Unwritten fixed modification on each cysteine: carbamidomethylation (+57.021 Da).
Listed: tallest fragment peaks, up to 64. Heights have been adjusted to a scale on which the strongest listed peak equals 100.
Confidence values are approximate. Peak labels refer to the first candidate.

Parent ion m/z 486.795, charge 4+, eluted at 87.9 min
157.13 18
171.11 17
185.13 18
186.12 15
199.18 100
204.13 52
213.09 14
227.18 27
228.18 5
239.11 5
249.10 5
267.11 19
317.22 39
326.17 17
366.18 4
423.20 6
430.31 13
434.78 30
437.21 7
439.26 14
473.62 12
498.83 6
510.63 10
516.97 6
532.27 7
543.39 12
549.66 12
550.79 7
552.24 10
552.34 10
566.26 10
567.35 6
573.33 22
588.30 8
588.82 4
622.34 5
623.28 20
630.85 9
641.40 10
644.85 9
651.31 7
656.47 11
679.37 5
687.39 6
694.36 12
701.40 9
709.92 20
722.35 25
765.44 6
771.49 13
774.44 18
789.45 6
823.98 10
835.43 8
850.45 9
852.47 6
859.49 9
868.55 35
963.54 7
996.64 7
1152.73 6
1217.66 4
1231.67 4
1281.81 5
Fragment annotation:
y2 +GK: 204.13
y3 +L: 317.22
y4 +I: 430.31
y5 +L: 543.39
y6 +I: 656.47
y7 +D: 771.49
y8 +P: 868.55
y8^2+: 434.78
y9 +K: 996.64
y9^2+: 498.83
y11 +GV: 1152.73
y12^2+ +E: 641.40
y13^2+ +H: 709.92
y13^3+: 473.62
y14^2+ +E: 774.44
y15^2+ +V: 823.98
y15^3+: 549.66
y16^2+ +A: 859.49
y16^3+: 573.33
b2 +LL: 227.18
b12^2+: 644.85
b13^2+ +I: 701.40
y2-H2O: 186.12
y14-H2O^2+: 765.44
a2: 199.18
internal-LA-CO: 157.13
internal-AV: 171.11
internal-LA: 185.13
internal-PD: 213.09
internal-EH-CO: 239.11
internal-EH-H2O: 249.10
internal-EH: 267.11
internal-PDI: 326.17
internal-VEH: 366.18
internal-HEGV: 423.20
internal-AVEH: 437.21
internal-PDIL: 439.26
internal-PDILI: 552.34
Sequence: LLAVEHEGVKPDILILGK, 0.99
Modifications: none; Calculated mass: 1943.1455 Da; Matched intensity: 76%; Bonds covered: 14 of 17; Source protein: Ornithine aminotransferase (101738901, A0A8R2ASW3); Precursor neutral mass: 1943.151 Da; Stretches of unproven order: G8-V9, G17-K18

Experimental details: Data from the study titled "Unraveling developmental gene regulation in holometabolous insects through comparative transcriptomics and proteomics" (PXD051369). Sample source (organism): Bombyx mori. The sample: material: whole animal; time: pupa, day 3 post-pupation; stage: pupa. The protease used was trypsin. Measured on Orbitrap Exploris 480 (HCD).